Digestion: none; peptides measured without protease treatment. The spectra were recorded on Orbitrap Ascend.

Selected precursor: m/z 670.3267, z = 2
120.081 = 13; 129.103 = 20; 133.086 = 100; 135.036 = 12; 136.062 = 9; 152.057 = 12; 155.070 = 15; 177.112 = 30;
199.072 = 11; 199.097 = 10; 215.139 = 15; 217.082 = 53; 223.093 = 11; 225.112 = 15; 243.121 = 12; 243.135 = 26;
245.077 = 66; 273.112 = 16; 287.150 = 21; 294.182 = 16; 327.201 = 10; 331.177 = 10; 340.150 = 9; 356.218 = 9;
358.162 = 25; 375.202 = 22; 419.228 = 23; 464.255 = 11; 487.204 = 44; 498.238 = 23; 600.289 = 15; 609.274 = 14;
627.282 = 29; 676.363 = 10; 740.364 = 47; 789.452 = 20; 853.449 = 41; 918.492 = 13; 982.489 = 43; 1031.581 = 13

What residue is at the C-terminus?
Phenylalanine (F)

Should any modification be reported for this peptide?
Yes, it is modified: oxidation on M9.

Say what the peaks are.
294.182 is y2+ +KF, 498.238 is y4+ +GM[Oxidation], 627.282 is y5+ +E, 740.364 is y6+ +I, 853.449 is y7+ +I, 982.489 is y8+ +E, 245.077 is b2+ +DE, 358.162 is b3+ +L, 487.204 is b4+ +E, 600.289 is b5+ +I, 609.274 is y5-H2O+, 676.363 is y6-CH4SO+, 789.452 is y7-CH4SO+, 918.492 is y8-CH4SO+, 1031.581 is y9-CH4SO+, 340.150 is b3-H2O+, 217.082 is a2+, 215.139 is EL-CO internal, 243.135 is EL internal, 356.218 is LEI internal, 120.081 is F immonium

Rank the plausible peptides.
1. DELEIIEGM[Oxidation]KF (99%)